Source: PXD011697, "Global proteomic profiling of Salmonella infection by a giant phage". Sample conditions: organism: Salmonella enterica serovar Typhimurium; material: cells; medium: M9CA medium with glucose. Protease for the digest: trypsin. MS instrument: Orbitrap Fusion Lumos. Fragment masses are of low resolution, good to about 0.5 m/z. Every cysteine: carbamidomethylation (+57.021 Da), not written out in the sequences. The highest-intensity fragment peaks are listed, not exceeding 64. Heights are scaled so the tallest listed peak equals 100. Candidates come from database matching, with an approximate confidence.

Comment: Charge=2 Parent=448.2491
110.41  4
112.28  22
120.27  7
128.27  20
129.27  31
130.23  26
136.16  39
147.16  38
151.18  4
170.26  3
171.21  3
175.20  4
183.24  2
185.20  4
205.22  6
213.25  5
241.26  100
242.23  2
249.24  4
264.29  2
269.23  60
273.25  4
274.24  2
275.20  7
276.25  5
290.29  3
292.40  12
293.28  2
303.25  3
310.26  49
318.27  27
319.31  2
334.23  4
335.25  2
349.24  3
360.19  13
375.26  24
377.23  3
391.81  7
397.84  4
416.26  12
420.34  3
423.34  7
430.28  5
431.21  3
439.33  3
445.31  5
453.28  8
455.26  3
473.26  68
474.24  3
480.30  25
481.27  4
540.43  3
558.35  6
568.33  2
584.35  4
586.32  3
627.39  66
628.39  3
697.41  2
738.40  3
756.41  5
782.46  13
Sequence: (+26.02)-LEFGLYK 0.90
Modified residues: an acetaldehyde adduct on the N-terminus | Precursor mass error: -1.6 ppm | Intensity explained: 64% | Bonds covered: 6 of 6
Matched peaks:
a2+ 241.26
b4+ 473.26
y5+ 627.39
b2+ 269.23
y2+ 310.26
Y immonium 136.16
y1+ 147.16
y4+ 480.30
a1+ 112.28
b3+ 416.26
y3+ 423.34
a5+ 558.35
y6+ 756.41
a4+ 445.31
y4+ 13C 481.27
y5+ 13C 628.39
b4-H2O+ 455.26
b5+ 586.32
y6-H2O+ 738.40
b4+ 13C 474.24
b5-H2O+ 568.33